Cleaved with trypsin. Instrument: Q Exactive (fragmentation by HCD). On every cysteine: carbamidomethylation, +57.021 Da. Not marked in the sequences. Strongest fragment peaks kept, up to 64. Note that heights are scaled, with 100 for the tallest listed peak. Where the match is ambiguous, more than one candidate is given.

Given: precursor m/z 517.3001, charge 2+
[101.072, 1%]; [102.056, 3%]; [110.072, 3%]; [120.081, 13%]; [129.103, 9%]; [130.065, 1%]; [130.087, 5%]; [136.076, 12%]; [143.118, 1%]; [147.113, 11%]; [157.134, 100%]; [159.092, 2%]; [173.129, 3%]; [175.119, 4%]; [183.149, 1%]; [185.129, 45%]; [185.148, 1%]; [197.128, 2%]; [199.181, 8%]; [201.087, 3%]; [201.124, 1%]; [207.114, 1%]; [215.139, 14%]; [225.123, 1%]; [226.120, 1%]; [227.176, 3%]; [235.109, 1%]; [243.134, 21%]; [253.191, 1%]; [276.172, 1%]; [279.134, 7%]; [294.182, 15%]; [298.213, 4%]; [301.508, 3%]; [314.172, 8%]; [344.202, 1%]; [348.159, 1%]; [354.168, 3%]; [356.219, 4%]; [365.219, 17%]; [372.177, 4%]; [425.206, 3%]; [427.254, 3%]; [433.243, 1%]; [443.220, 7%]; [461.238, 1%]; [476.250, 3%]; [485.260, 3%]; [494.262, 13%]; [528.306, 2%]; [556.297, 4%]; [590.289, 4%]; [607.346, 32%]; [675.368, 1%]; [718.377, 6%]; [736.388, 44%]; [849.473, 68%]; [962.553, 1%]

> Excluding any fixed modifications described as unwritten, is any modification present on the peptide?
Nope.

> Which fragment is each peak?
{"147.113": "y1", "294.182": "y2", "365.219": "y3", "494.262": "y4", "607.346": "y5", "736.388": "y6", "849.473": "y7", "962.553": "y8", "185.129": "b2", "298.213": "b3", "427.254": "b4", "129.103": "y1-H2O", "130.087": "y1-NH3", "276.172": "y2-H2O", "476.250": "y4-H2O", "718.377": "y6-H2O", "157.134": "a2", "199.181": "LL-CO internal", "201.087": "EA internal", "215.139": "LE-CO internal", "225.123": "LE-H2O internal", "227.176": "LL internal", "243.134": "LE internal", "314.172": "LEA internal", "348.159": "EAF internal", "354.168": "ELE-H2O internal", "356.219": "LLE internal", "372.177": "ELE internal", "461.238": "LEAF internal", "485.260": "LELE internal", "102.056": "Imm-E", "120.081": "Imm-F"}

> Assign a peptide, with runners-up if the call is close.
ALLELEAFK (prob. 99%)

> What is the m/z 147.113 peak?
m/z 147.113 corresponds to y1, i.e. the last residue (K), charge 1+.

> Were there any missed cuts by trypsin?
No, none.